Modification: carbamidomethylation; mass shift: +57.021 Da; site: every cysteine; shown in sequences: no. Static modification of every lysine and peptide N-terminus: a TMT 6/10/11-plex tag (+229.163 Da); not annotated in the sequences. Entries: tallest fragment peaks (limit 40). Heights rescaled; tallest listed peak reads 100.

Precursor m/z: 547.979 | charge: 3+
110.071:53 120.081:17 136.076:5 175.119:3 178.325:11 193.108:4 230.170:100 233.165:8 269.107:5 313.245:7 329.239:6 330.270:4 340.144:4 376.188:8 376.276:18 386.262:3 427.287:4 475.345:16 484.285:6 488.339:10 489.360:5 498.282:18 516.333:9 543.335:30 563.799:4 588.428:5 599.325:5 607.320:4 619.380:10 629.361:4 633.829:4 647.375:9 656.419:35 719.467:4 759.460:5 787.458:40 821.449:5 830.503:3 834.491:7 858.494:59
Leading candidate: VVDLMAHMAS[Dehydrated]K
Estimated probability: 90%
Molecular formula: C67[13C]8H126N16[15N]2O18S2
Matched intensity: 75%
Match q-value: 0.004
Source protein: Glyceraldehyde-3-phosphate dehydrogenase (GAPDH, P04406)
Protein positions: 324-334
Organism: Homo sapiens
What each peak is:
376.276,y1
516.333,y3
647.375,y4
329.239,b1
543.335,b3
656.419,b4
787.458,b5
858.494,b6
498.282,b7++
563.799,b8++
599.325,b9++
633.829,b10++
427.287,y2-H2O
629.361,y4-H2O
759.460,a5
830.503,a6
269.107,HM internal
340.144,MAH internal
110.071,imm H
230.170,whole tag

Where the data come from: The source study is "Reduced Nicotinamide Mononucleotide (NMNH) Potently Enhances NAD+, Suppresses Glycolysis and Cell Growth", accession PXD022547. Source species: Homo sapiens. The sample: material: cultured cells. The peptides come from proteins digested with trypsin. Fragmentation was carried out by HCD, with Orbitrap Fusion Lumos as the instrument.